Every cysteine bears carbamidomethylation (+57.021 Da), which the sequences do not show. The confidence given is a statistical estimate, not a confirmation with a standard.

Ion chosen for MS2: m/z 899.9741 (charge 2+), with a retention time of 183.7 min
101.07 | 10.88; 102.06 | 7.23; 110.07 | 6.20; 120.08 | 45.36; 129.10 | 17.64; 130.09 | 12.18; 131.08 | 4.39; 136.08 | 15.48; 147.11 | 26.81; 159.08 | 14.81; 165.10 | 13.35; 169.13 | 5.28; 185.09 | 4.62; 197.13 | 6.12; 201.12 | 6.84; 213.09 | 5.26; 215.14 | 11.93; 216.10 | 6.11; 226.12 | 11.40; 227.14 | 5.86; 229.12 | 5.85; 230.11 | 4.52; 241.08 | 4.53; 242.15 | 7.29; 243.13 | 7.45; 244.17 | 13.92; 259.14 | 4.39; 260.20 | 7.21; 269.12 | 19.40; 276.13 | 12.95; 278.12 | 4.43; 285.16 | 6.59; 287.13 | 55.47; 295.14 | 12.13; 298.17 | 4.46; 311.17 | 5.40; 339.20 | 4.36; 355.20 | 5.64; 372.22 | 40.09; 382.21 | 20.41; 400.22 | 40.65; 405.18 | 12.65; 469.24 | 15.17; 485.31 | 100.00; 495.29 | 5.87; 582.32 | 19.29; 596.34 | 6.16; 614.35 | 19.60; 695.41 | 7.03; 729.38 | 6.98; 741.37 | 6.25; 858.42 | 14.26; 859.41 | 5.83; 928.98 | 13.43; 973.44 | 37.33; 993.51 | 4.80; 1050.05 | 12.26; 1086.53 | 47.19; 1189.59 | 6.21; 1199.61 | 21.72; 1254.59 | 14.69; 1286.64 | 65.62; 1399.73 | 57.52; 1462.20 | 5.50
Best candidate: SAAGIISLLDEDEPQLK (high)
PTMs: none | Chemical formula: C78H131N19O29 | Calculated monoisotopic mass: 1797.9360 Da | Mass error: -1.3 ppm | Bonds covered: 14 of 16 | Protein match: 26S proteasome non-ATPase regulatory subunit 1 (PSMD1, Q99460)
Fragment assignments:
101.07 | 10.88 imm. Q; 102.06 | 7.23 imm. E; 110.07 | 6.20 ?; 120.08 | 45.36 ?; 129.10 | 17.64 y1-H2O; 130.09 | 12.18 y1-NH3; 131.08 | 4.39 a2; 136.08 | 15.48 ?; 147.11 | 26.81 y1; 159.08 | 14.81 b2; 165.10 | 13.35 ?; 169.13 | 5.28 ?; 185.09 | 4.62 ?; 197.13 | 6.12 ?; 201.12 | 6.84 internal IS; 213.09 | 5.26 ?; 215.14 | 11.93 ?; 216.10 | 6.11 ?; 226.12 | 11.40 internal PQ; 227.14 | 5.86 ?; 229.12 | 5.85 internal LD; 230.11 | 4.52 b3; 241.08 | 4.53 ?; 242.15 | 7.29 internal QL; 243.13 | 7.45 ?; 244.17 | 13.92 ?; 259.14 | 4.39 ?; 260.20 | 7.21 y2; 269.12 | 19.40 b4-H2O; 276.13 | 12.95 ?; 278.12 | 4.43 ?; 285.16 | 6.59 ?; 287.13 | 55.47 b4; 295.14 | 12.13 ?; 298.17 | 4.46 ?; 311.17 | 5.40 ?; 339.20 | 4.36 internal PQL; 355.20 | 5.64 ?; 372.22 | 40.09 a5; 382.21 | 20.41 b5-H2O; 400.22 | 40.65 b5; 405.18 | 12.65 ?; 469.24 | 15.17 ?; 485.31 | 100.00 y4; 495.29 | 5.87 b6-H2O; 582.32 | 19.29 b7-H2O; 596.34 | 6.16 y5-H2O; 614.35 | 19.60 y5; 695.41 | 7.03 b8-H2O; 729.38 | 6.98 y6; 741.37 | 6.25 ?; 858.42 | 14.26 y7; 859.41 | 5.83 ?; 928.98 | 13.43 ?; 973.44 | 37.33 y8; 993.51 | 4.80 ?; 1050.05 | 12.26 ?; 1086.53 | 47.19 y9; 1189.59 | 6.21 ?; 1199.61 | 21.72 y10; 1254.59 | 14.69 ?; 1286.64 | 65.62 y11; 1399.73 | 57.52 y12; 1462.20 | 5.50 ?

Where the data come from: In terms of species, the sample is from Homo sapiens. Sample details: method: Q Exactive, LC-MS/MS. Fragmentation mode: HCD.